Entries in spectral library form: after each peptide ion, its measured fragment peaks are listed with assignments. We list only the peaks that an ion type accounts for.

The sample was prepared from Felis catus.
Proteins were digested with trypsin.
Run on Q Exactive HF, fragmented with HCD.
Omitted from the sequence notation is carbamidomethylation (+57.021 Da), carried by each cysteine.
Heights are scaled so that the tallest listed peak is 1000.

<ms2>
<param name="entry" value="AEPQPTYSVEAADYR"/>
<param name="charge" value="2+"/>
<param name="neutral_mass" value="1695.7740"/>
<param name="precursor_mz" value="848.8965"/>
<masses>136.076 158.093 171.113 173.093 175.119 181.098 198.124 199.108 201.087 226.119 321.157 338.182 595.284 636.305 691.323 724.329 823.392 910.430 1073.494 1174.548 1271.592 1382.619 1496.701</masses>
<heights>97 35 34 90 270 69 253 66 37 1000 29 702 78 92 31 39 82 178 167 78 971 28 33</heights>
<label>"Y immonium" "y1-NH3+" "internal PT-CO" "a2+" "y1+" "internal PT-H2O" "internal PQ-CO" "internal PT" "b2+" "internal PQ" "y2-NH3+" "y2+" "y5+" "y11++" "y12-H2O++" "y6+" "y7+" "y8+" "y9+" "y10+" "y11+" "y12-NH3+" "y13+"</label>
</ms2>
Estimated probability: 99%

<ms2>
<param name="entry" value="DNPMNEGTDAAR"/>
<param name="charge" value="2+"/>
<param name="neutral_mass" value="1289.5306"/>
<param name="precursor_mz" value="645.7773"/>
<masses>104.053 175.119 201.106 202.082 212.066 213.051 229.101 230.077 246.156 310.102 317.193 327.130 343.143 531.240 590.290 719.332 816.345 833.376 947.389 964.417 1061.472</masses>
<heights>104 418 622 107 99 139 315 574 95 170 515 167 182 173 677 312 165 1000 96 411 294</heights>
<label>"M immonium" "y1+" "internal PM-CO" "a2+" "b2-H2O+" "b2-NH3+" "internal PM" "b2+" "y2+" "b3-NH3+" "y3+" "b3+" "internal NPM" "y10++" "y6+" "y7+" "y8-NH3+" "y8+" "y9-NH3+" "y9+" "y10+"</label>
</ms2>
Estimated probability: 99%

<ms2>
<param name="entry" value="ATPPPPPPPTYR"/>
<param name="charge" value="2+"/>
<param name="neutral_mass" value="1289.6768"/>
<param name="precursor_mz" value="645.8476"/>
<masses>136.076 145.097 155.081 167.118 173.093 175.119 195.113 252.134 365.698 414.225 462.751 511.278 536.283 559.803 633.336 713.357 730.389 810.409 827.442 907.471 924.495 1021.548</masses>
<heights>34 44 47 370 45 127 646 77 661 1000 810 579 79 156 234 46 569 39 684 38 974 282</heights>
<label>"Y immonium" "a2+" "b2-H2O+" "internal PP-CO" "b2+" "y1+" "internal PP" "b3-H2O+" "y6++" "y7++" "y8++" "y9++" "y4+" "y10++" "y5+" "y6-NH3+" "y6+" "y7-NH3+" "y7+" "y8-NH3+" "y8+" "y9+"</label>
</ms2>
Estimated probability: 99%

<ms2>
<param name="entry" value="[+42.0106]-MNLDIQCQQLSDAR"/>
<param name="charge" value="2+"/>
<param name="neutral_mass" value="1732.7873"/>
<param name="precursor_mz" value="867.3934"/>
<masses>146.064 174.059 175.119 200.139 228.135 246.156 288.101 343.161 361.183 373.190 401.186 448.216 516.215 977.450 1105.514 1218.588 1333.617</masses>
<heights>198 586 386 143 282 587 1000 285 129 195 320 144 98 231 248 142 321</heights>
<label>"a1+" "b1+" "y1+" "internal NL-CO" "internal NL" "y2+" "b2+" "internal NLD" "y3+" "a3+" "b3+" "y4+" "b4+" "y8+" "y9+" "y10+" "y11+"</label>
</ms2>
Estimated probability: 99%